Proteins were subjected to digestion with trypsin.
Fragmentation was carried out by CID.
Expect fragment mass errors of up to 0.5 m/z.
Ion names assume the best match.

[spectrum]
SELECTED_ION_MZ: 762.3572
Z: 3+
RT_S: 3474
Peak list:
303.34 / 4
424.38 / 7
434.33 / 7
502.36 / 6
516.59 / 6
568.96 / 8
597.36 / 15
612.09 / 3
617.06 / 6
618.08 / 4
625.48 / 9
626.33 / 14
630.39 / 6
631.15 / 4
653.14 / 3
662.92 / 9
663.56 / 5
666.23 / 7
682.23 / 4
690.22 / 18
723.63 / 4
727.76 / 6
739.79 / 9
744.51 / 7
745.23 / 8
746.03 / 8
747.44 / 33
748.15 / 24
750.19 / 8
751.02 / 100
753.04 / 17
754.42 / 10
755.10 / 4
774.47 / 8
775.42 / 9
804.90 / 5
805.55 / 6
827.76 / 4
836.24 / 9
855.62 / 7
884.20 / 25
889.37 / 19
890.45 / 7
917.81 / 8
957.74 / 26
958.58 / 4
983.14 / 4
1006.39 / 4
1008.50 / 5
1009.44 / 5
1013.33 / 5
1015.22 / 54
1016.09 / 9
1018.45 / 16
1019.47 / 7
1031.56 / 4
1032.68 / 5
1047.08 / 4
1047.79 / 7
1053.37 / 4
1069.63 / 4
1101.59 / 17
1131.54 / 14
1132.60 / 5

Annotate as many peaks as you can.
m/z 303.34: y2
m/z 434.33: y3
m/z 568.96: b10-H2O^2+
m/z 597.36: y4
m/z 625.48: b11-H2O^2+
m/z 630.39: y9^2+
m/z 690.22: b12-H2O^2+ or b12-NH3^2+
m/z 747.44: y11^2+
m/z 754.42: b13-H2O^2+
m/z 775.42: b7-NH3
m/z 804.90: y12^2+
m/z 855.62: y13^2+
m/z 884.20: y14^2+
m/z 889.37: y6
m/z 890.45: y6 M+1
m/z 957.74: y15^2+
m/z 1008.50: b9-H2O
m/z 1015.22: y16^2+
m/z 1018.45: y7
m/z 1019.47: y7 M+1
m/z 1131.54: y8
m/z 1132.60: y8 M+1

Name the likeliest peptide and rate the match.
  QKDFGTDYAKLEEYYMQR, 99%